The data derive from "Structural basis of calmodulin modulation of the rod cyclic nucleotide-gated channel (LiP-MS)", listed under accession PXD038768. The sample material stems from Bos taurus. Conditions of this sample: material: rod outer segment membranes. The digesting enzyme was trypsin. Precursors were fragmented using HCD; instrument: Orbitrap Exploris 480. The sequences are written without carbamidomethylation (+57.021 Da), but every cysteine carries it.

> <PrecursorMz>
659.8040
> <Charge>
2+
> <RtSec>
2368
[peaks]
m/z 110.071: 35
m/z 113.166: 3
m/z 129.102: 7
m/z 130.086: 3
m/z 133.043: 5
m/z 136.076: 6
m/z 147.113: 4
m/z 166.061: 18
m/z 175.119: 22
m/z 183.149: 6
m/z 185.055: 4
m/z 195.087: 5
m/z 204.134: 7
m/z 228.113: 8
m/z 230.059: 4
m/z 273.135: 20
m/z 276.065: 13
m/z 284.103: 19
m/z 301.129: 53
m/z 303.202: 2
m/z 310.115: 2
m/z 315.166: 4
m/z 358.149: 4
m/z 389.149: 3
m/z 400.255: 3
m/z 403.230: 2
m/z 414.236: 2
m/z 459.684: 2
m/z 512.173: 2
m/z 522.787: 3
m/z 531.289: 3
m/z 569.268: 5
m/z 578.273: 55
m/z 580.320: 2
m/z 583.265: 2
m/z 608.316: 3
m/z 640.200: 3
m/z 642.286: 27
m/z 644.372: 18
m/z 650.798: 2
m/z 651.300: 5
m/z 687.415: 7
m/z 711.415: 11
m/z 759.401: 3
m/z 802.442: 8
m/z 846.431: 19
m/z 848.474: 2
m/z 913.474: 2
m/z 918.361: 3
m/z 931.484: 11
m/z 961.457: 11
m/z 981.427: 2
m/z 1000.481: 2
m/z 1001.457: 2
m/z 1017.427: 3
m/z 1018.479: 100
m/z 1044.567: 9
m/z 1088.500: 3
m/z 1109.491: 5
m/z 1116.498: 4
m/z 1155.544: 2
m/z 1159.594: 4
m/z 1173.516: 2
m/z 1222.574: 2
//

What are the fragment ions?
175.119  y1
403.230  y3
531.289  y4
644.372  y5
759.401  y6
846.431  y7
961.457  y8
1018.479  y9
1155.544  y10
578.273  y10++
301.129  b2
358.149  b3
1001.457  y9-NH3
569.268  y10-H2O++
273.135  a2
650.798  parent-H2O++
195.087  internal HG
310.115  internal HGD
110.071  immonium H
136.076  immonium Y

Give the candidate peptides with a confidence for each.
YHGDSDLQLDR - near certain

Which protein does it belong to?
Tubulin beta-5 chain (TUBB5, Q2KJD0), residues 36 to 46 (shared; other genes: 1).

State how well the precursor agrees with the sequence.
The calculated m/z comes out at 659.8047, for an error of -1.1 ppm.